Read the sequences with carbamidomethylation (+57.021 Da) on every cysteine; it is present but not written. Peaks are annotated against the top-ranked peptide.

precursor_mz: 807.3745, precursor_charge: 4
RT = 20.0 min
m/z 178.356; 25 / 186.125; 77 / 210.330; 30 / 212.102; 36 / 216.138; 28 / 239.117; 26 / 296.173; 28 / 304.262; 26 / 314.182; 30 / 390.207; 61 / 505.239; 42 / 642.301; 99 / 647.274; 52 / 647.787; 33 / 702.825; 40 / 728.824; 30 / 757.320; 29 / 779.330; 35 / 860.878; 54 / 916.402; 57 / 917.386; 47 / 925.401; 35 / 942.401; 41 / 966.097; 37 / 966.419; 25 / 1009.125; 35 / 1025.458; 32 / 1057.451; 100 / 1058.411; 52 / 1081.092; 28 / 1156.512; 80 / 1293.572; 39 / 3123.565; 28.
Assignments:
- 186.13: b2
- 216.14: SK internal
- 296.17: b3-H2O
- 314.18: b3
- 390.21: y3
- 505.24: y4
- 642.30: y5
- 647.27: y11²⁺
- 728.82: y12²⁺
- 757.32: y6
- 779.33: y13²⁺
- 860.88: y14²⁺
- 916.40: y15-NH3²⁺
- 942.40: y8
- 1057.45: y9
- 1156.51: y10
- 1293.57: y11
Putative peptide: GKQQTESKGSFSIQYTYHVDANDHDQSR (confidence 0.90)
Modified residues: none | Precursor error: -0.7 ppm | Bonds covered: 13 of 27 | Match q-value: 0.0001 | Source protein: Semenogelin-1 (SEMG1, P04279) | Taxon: Homo sapiens

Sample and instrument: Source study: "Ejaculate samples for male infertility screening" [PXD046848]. Sampled organism(s): Homo sapiens. Conditions of this sample: material: seminal plasma; clinical group: healthy normozoospermic fertile. Proteins were digested with trypsin. Instrument: Q Exactive HF.